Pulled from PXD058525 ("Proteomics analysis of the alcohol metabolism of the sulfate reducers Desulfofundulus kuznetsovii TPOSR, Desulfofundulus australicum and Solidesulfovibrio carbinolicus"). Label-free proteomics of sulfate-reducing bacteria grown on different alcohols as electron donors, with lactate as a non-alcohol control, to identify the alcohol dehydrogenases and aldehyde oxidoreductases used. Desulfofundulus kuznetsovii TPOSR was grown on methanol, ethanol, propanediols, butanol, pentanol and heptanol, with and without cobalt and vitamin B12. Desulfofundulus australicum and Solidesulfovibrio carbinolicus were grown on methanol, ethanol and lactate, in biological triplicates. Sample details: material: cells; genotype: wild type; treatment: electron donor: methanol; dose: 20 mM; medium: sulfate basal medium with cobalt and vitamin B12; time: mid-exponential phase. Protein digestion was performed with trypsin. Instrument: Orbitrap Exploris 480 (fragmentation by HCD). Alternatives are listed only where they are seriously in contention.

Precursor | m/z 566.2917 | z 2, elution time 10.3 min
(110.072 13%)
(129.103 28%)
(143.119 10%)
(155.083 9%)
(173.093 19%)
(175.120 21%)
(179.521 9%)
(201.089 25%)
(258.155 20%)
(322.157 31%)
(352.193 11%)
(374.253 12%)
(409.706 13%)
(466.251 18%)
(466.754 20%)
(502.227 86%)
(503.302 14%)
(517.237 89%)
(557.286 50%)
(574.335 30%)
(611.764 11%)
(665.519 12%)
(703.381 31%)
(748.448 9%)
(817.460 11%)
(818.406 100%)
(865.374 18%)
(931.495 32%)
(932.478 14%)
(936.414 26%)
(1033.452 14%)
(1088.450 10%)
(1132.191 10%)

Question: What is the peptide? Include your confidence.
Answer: EAIDEAEAKR (secure)

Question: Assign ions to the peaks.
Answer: 818.41: y7; 557.29: precursor-H2O 2+; 931.50: y8; 703.38: y6; 574.34: y5; 201.09: b2; 175.12: y1; 466.75: y8 2+ isotope; 173.09: a2; 466.25: y8 2+; 503.30: y4; 409.71: y7 2+; 374.25: y3; 352.19: y6 2+

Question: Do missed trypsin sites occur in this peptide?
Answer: 1, located after K9.

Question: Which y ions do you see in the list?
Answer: y1, y3, y4, y5, y6, y7 and y8.

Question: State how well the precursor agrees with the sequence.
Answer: Using the theoretical m/z of 566.2857, one obtains an error of +10.7 ppm.

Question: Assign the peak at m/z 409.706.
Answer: The ion observed at m/z 409.706 is y7 2+. It represents the last 7 residues (DEAEAKR), charge 2+.